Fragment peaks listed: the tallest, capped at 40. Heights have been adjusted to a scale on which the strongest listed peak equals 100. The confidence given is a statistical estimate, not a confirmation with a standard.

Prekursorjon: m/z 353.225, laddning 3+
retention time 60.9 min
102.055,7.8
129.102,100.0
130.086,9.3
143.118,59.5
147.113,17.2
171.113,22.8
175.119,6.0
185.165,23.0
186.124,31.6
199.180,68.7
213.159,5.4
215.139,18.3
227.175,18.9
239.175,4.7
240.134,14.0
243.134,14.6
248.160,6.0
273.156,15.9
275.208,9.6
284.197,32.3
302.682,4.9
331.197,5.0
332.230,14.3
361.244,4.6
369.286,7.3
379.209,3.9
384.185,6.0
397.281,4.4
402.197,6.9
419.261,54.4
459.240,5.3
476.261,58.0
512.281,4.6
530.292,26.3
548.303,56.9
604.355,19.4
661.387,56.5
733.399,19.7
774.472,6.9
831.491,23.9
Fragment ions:
102.055  imm(E)
129.102  y1-H2O
130.086  y1-NH3
143.118  internal LG-CO
147.113  y1
171.113  internal LG
186.124  internal GK
199.180  a2
215.139  internal IE-CO
227.175  b2
243.134  internal IE
273.156  internal SGK
275.208  y2
284.197  b3
331.197  y6^2+
332.230  y3
369.286  a4
397.281  b4
402.197  internal ESGK
419.261  y4
530.292  y5-H2O
548.303  y5
661.387  y6
774.472  y7
831.491  y8
Peptide call: ILGLIESGKK
Confidence: confident
Modified residues: none
Calculated monoisotopic mass: 1056.6543 Da
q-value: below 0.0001
Source protein: Omega-crystallin (DPMN_137936, A0A9D4G6D6)
Protein positions: 345-354
Observed mass: 1056.653 Da
Order not fixed by the main ion series: none

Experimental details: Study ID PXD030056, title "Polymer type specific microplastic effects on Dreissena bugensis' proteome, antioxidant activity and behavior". Organism: Dreissena rostriformis bugensis. Sample details: material: digestive gland. Digestion: trypsin. Tandem mass spectra were obtained on Q Exactive HF-X.